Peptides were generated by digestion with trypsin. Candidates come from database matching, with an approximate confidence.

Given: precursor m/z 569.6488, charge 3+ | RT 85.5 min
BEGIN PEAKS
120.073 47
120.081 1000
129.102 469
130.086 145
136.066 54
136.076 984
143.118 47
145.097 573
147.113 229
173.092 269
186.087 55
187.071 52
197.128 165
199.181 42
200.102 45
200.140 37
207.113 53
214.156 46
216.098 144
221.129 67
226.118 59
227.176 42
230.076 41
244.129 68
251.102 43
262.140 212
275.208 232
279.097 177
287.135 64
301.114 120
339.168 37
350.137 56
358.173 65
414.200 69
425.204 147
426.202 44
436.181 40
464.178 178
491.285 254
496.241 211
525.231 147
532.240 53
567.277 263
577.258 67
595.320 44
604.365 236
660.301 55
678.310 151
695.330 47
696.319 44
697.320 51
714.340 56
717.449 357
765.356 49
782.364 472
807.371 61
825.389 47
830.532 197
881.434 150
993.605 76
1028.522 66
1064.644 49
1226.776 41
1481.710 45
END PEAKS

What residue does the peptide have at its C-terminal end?
K, lysine.

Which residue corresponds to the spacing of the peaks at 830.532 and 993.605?
The residue matching the gap of 163.073 is tyrosine (Y), residue mass 163.063.

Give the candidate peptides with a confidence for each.
TAQLDNAYILLTDKK - 0.99

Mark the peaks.
y1-18 (129.102), y1-17 (130.086), immonium Y (136.076), a2 (145.097), y1 (147.113), b2 (173.092), y2 (275.208), internal-DNA (301.114), internal-LDNA (414.200), internal-DNAY (464.178), y4 (491.285), y5 (604.365), b7-17 (697.320), b7 (714.340), y6 (717.449), y7 (830.532), y8 (993.605), y9 (1064.644)

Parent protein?
Chaperonin GroEL (groEL, P42383, Helicobacter pylori), residues 211 to 225.